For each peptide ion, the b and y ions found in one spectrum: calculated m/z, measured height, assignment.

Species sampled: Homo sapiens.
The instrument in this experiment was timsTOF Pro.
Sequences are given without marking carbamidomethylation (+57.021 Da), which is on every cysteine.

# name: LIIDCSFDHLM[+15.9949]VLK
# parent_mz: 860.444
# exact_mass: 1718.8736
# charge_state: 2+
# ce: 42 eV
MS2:
Mz 359.27 Int 88 y3;
Mz 455.29 Int 75 b4;
Mz 506.30 Int 100 y4;
Mz 619.38 Int 67 y5;
Mz 1105.57 Int 65 y9;
Mz 1265.60 Int 14 y10
$$$$

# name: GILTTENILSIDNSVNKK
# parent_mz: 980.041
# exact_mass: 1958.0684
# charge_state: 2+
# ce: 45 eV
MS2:
Mz 275.21 Int 46 y2;
Mz 284.20 Int 62 b3;
Mz 385.24 Int 100 b4;
Mz 389.25 Int 40 y3;
Mz 486.29 Int 46 b5;
Mz 488.32 Int 33 y4;
Mz 575.35 Int 66 y5;
Mz 615.33 Int 36 b6;
Mz 689.39 Int 33 y6;
Mz 729.38 Int 51 b7;
Mz 804.42 Int 21 y7;
Mz 842.46 Int 46 b8;
Mz 917.51 Int 26 y8;
Mz 955.55 Int 36 b9;
Mz 1004.54 Int 38 y9;
Mz 1042.58 Int 34 b10;
Mz 1117.62 Int 52 y10;
Mz 1230.71 Int 39 y11;
Mz 1270.69 Int 36 b12;
Mz 1473.79 Int 31 y13;
Mz 1574.84 Int 7 y14
$$$$

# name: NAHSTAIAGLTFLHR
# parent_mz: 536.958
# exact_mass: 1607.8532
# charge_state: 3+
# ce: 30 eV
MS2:
Mz 312.18 Int 63 y2;
Mz 323.15 Int 100 b3;
Mz 425.26 Int 74 y3;
Mz 511.23 Int 48 b5;
Mz 572.33 Int 86 y4;
Mz 582.26 Int 59 b6;
Mz 673.38 Int 69 y5;
Mz 695.35 Int 72 b7;
Mz 766.38 Int 34 b8;
Mz 786.46 Int 29 y6;
Mz 823.41 Int 67 b9;
Mz 843.48 Int 57 y7;
Mz 914.52 Int 46 y8
$$$$

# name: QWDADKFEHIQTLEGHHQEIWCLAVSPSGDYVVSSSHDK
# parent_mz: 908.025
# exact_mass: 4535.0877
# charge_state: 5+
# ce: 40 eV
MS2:
Mz 262.14 Int 19 y2;
Mz 315.15 Int 26 b2;
Mz 399.20 Int 24 y3;
Mz 429.72 Int 37 y8^2;
Mz 486.23 Int 37 y4;
Mz 511.25 Int 33 y9^2;
Mz 568.76 Int 38 y10^2;
Mz 573.26 Int 29 y5;
Mz 579.25 Int 22 b9^2;
Mz 597.28 Int 33 y11^2;
Mz 616.24 Int 13 b5;
Mz 640.79 Int 49 y12^2;
Mz 660.29 Int 82 y6;
Mz 689.32 Int 36 y13^2;
Mz 699.83 Int 13 b11^2;
Mz 732.83 Int 49 y14^2;
Mz 759.36 Int 56 y7;
Mz 782.37 Int 64 y15^2;
Mz 806.89 Int 47 b13^2;
Mz 858.43 Int 34 y8;
Mz 871.41 Int 47 b14^2;
Mz 899.92 Int 28 b15^2;
Mz 954.44 Int 28 y18^2;
Mz 968.45 Int 100 b16^2;
Mz 1047.48 Int 49 y19^2;
Mz 1136.52 Int 34 y10;
Mz 1157.50 Int 30 b9;
Mz 1168.55 Int 12 y21^2;
Mz 1193.54 Int 33 y11;
Mz 1222.07 Int 27 b20^2;
Mz 1280.58 Int 12 y12;
Mz 1377.63 Int 23 y13;
Mz 1464.66 Int 15 y14;
Mz 1487.19 Int 19 b24^2
$$$$